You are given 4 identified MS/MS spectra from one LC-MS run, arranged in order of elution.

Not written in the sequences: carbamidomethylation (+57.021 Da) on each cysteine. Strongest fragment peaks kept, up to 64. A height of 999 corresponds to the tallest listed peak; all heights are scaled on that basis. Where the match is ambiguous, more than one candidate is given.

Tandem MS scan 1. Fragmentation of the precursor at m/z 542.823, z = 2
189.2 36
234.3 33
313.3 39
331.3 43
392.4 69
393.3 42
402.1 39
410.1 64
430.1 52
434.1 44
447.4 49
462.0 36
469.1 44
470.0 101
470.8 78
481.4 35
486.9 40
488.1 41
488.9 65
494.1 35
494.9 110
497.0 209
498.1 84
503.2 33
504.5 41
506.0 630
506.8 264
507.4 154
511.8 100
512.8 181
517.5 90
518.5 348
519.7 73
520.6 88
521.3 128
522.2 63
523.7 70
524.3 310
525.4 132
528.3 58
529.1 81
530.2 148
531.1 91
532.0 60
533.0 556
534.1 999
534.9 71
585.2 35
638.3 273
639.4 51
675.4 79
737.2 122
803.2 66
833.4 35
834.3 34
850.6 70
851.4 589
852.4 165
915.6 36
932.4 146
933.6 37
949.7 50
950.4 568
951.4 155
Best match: K[+6.0201]VNVVEQEK[+6.0201] - 99%
Identified fragments: 534.1 is prec-H2O^2; 851.4 is y7; 950.4 is y8; 638.3 is y5; 852.4 is y7 M+1; 951.4 is y8 M+1; 932.4 is b8; 737.2 is y6; 675.4 is b6; 410.1 is y3; 528.3 is b5-H2O; 430.1 is b4-NH3; 639.4 is y5 M+1; 933.6 is b8 M+1; 833.4 is y7-H2O

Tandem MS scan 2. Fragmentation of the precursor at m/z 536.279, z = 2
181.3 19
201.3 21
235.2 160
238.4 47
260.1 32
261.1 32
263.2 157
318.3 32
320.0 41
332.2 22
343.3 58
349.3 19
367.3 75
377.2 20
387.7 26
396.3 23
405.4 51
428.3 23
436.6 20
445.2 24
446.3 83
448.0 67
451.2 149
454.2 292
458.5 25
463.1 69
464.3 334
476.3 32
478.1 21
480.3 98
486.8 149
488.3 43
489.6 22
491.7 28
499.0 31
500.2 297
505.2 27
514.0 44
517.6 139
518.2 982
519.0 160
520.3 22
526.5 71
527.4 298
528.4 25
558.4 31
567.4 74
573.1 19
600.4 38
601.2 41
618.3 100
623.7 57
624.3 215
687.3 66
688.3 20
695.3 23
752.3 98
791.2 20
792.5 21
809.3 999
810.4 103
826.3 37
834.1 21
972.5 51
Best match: VYGQGLSEGR[+6.0201] - 99%
Identified fragments: 809.3 is y8; 527.4 is prec-H2O^2; 454.2 is y4; 624.3 is y6; 235.2 is a2; 263.2 is b2; 486.8 is y9^2; 810.4 is y8 M+1; 618.3 is b6; 752.3 is y7; 367.3 is y3; 687.3 is b7-H2O; 972.5 is y9; 601.2 is b6-NH3; 505.2 is b5

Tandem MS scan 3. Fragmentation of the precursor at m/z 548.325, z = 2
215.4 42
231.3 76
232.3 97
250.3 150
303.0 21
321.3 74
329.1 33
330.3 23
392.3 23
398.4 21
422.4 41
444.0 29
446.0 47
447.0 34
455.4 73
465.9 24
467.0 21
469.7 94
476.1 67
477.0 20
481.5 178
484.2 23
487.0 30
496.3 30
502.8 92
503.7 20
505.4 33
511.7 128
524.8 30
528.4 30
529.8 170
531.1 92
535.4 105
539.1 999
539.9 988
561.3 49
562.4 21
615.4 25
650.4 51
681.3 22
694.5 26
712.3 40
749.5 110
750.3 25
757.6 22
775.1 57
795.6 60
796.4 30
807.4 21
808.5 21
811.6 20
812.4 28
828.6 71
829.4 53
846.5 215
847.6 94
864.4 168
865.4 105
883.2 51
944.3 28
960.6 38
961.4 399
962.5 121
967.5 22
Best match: K[+6.0201]PDVDITAPK[+6.0201] - 99%
Identified fragments: 539.1 is prec-H2O^2; 961.4 is y9; 846.5 is b8; 481.5 is y9^2; 864.4 is y8; 250.3 is y2; 962.5 is y9 M+1; 749.5 is y7; 535.4 is y5; 865.4 is y8 M+1; 232.3 is b2; 847.6 is b8 M+1; 321.3 is y3; 828.6 is b8-H2O; 650.4 is y6; 561.3 is b5; 422.4 is y4; 329.1 is b3-H2O; 750.3 is y7 M+1; 562.4 is b5 M+1

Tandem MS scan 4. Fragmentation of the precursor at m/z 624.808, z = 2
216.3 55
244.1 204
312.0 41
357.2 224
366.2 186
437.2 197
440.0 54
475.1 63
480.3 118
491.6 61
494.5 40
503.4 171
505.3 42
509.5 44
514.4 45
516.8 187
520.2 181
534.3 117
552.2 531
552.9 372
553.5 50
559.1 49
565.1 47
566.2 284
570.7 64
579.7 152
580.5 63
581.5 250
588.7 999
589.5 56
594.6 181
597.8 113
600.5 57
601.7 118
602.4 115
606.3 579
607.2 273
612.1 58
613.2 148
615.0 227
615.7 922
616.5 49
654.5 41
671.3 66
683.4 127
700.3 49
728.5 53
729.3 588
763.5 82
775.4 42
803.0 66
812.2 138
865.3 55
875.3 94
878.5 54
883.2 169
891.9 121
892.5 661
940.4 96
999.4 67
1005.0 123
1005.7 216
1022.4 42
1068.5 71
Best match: GWLYYEAGQR[+6.0201] - 99%
Identified fragments: 615.7 is prec-H2O^2; 892.5 is y7; 729.3 is y6; 566.2 is y5; 357.2 is b3; 1005.7 is y8; 244.1 is b2; 437.2 is y4; 366.2 is y3; 520.2 is b4; 503.4 is y8^2; 883.2 is b7; 812.2 is b6; 683.4 is b5; 940.4 is b8; 875.3 is y7-NH3; 1068.5 is b9; 865.3 is b7-H2O

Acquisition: Sample origin: Mus musculus. TtT/GF cells SILAC-labelled (light Arg/Lys vs 13C6 Arg/Lys); vehicle (light) mixed with TGFβ or SB431542 (heavy) samples; proteins fractionated into about 24 fractions; LC-MS/MS on LTQ Orbitrap. Recorded for this sample: strain: TtT/GF; material: cultured cells; silac mix: vehicle (light) and SB431542 TGFβ receptor I inhibitor (heavy); fraction: fraction 11. Protein digestion was performed with trypsin. What were the spectra measured on? LTQ Orbitrap. Low-resolution MS/MS; allow 0.5 m/z on fragment masses.